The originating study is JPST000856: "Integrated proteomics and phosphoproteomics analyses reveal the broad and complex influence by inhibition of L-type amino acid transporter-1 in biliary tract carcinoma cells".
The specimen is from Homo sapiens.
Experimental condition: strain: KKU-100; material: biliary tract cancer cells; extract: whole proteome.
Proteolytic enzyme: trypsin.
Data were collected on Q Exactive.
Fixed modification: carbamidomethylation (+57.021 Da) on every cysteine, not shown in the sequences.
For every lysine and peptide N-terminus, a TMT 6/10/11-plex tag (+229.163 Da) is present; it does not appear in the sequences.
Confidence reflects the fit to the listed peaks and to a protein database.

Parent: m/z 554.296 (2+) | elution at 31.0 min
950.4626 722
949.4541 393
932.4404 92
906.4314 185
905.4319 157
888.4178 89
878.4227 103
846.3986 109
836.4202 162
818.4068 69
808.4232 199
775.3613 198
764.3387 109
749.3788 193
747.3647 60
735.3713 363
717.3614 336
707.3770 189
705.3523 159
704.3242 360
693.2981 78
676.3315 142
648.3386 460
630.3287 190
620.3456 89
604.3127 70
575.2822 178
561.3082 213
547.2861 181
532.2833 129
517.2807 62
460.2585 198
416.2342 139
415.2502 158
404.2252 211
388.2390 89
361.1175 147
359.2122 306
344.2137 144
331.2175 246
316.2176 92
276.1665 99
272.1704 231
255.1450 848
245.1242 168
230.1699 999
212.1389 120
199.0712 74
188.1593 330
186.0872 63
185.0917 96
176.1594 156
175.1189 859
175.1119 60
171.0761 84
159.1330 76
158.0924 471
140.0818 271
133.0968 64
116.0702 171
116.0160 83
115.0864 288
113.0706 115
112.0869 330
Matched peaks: 112.0869 -> immonium R-17, 158.0924 -> y1-17, 175.1189 -> y1, 230.1699 -> cleaved tag, 255.1450 -> y2-17, 272.1704 -> y2, 331.2175 -> a1, 359.2122 -> b1, 460.2585 -> b2, 547.2861 -> y5, 561.3082 -> b3, 620.3456 -> a4, 630.3287 -> b4-18, 648.3386 -> b4, 707.3770 -> a5, 717.3614 -> b5-18, 735.3713 -> b5, 749.3788 -> y7, 808.4232 -> a6, 818.4068 -> b6-18, 836.4202 -> b6
Match: ETTSSTPR
Reliability: high, 99%
Mods: only the fixed ones
Elemental formula: C42[13C]4H79N12[15N]O18
Explained intensity: 52%
Organism: Homo sapiens
Observed mass: 1106.577 Da
Order taken from the database: none